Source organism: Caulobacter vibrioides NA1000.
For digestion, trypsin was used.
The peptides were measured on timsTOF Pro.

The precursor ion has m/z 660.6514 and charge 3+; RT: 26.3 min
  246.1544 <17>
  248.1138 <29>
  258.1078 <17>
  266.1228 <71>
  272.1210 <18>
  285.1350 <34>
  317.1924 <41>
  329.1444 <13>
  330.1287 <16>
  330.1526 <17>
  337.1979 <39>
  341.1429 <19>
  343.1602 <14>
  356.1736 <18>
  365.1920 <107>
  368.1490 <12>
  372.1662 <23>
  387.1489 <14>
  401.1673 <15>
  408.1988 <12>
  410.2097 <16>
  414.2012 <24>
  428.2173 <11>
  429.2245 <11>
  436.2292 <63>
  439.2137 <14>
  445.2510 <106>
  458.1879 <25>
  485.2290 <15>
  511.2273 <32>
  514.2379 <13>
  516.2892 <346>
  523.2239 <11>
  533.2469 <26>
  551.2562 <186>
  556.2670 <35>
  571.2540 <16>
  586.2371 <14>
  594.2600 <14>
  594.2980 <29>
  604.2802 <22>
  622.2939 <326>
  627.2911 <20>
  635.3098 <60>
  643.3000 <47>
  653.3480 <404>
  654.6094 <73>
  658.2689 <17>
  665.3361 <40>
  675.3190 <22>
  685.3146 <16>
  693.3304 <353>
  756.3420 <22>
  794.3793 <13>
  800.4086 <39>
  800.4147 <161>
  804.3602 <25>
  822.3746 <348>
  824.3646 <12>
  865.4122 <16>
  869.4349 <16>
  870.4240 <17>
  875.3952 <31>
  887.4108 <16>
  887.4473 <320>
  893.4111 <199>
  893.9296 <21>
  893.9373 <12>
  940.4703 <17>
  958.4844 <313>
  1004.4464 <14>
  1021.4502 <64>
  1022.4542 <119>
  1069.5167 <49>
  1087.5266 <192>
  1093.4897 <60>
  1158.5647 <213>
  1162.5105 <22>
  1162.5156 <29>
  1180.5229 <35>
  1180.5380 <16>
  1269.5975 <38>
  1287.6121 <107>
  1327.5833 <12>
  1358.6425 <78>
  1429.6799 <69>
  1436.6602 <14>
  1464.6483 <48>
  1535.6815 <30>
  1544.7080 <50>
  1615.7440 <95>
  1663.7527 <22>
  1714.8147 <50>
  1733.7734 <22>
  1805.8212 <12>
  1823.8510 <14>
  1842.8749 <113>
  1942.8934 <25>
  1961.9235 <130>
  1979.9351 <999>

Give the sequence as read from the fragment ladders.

The precursor is at m/z 660.6514, its charge is 3+, and its neutral mass is 1978.932 Da.

y series, C-terminal residue first, counted from water plus a proton (19.018):
y2 246.1544: +227.1366 = a gap that may be A + R, or L/I + N, or Q + V (this step gives no order)
y3 317.1924: +71.0380 = A
y4 445.2510: +128.0586 = Q
y5 516.2892: +71.0382 = A
y6 653.3480: +137.0588 = H
y7 800.4147: +147.0667 = F
y8 887.4473: +87.0326 = S
y9 958.4844: +71.0371 = A
y10 1087.5266: +129.0422 = E
y11 1158.5647: +71.0381 = A
y12 1287.6121: +129.0474 = E
y13 1358.6425: +71.0304 = A
y14 1429.6799: +71.0374 = A
y15 1544.7080: +115.0281 = D
y16 1615.7440: +71.0360 = A
y17 1714.8147: +99.0707 = V
y 1842.8749: +128.0602 = a gap that may be Q, or A + G (this step gives no order)
Last y ion to whole peptide (MH+): 137.06 = H

b ions, from the N-terminus, starting at a proton (1.007):
b 266.1228: +265.1155 = a gap that may be H + Q (this step gives no order)
b 365.1920: +99.0692 = V
b 436.2292: +71.0372 = A
b 551.2562: +115.0270 = D
b 622.2939: +71.0377 = A
b 693.3304: +71.0365 = A
b 822.3746: +129.0442 = E
b 893.4111: +71.0365 = A
b 1022.4542: +129.0431 = E
b 1093.4897: +71.0355 = A
b 1180.5229: +87.0332 = S
b 1327.5833: +147.0604 = F
b 1464.6483: +137.0650 = H
b 1535.6815: +71.0332 = A
b 1663.7527: +128.0712 = Q
b 1805.8212: +142.0685 = tentatively A + A
Interval from the last b ion to the full peptide (MH+ less H2O): 156.11 = R

From b 1805.8212, y 246.1544 and the neutral mass: 71.03 = A

Partial sequence: H{128.0602}VADAAEAEASFHAQAAR.

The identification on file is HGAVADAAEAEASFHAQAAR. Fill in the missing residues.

- GA: calculated 128.059, observed 128.0602
Its calculated mass is 1978.925 Da, and the precursor gives 1978.932.

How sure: 0.99
Ions assigned: {"y2+": 246.15, "y3+": 317.19, "y4+": 445.25, "y5+": 516.29, "y6+": 653.35, "y7+": 800.41, "y8+": 887.45, "y9+": 958.48, "y10+": 1087.53, "y11+": 1158.56, "y12+": 1287.61, "y13+": 1358.64, "y14+": 1429.68, "y15+": 1544.71, "y16+": 1615.74, "y17+": 1714.81, "y19+": 1842.87, "b3+": 266.12, "b4+": 365.19, "b5+": 436.23, "b6+": 551.26, "b7+": 622.29, "b8+": 693.33, "b9+": 822.37, "b10+": 893.41, "b11+": 1022.45, "b12+": 1093.49, "b13+": 1180.52, "b14+": 1327.58, "b15+": 1464.65, "b16+": 1535.68, "b17+": 1663.75, "b19+": 1805.82, "y8-H2O+": 869.43, "y8-NH3+": 870.42, "y9-H2O+": 940.47, "y10-H2O+": 1069.52, "y12-H2O+": 1269.60, "b3-H2O+": 248.11, "b6-H2O+": 533.25, "b7-H2O+": 604.28, "b8-H2O+": 675.32, "b9-H2O+": 804.36, "b10-H2O+": 875.40, "b11-H2O+": 1004.45, "b13-H2O+": 1162.51, "a4+": 337.20, "a7+": 594.30, "a8+": 665.34, "a9+": 794.38, "a10+": 865.41, "a15+": 1436.66, "precursor+": 1979.94, "internal ADA": 258.11, "internal FH": 285.14, "internal ADAA": 329.14, "internal EAE": 330.13, "internal AAEA": 343.16, "internal FHA": 356.17, "internal SFH": 372.17, "internal DAAE": 387.15, "internal AEAE": 401.17, "internal HAQA": 408.20}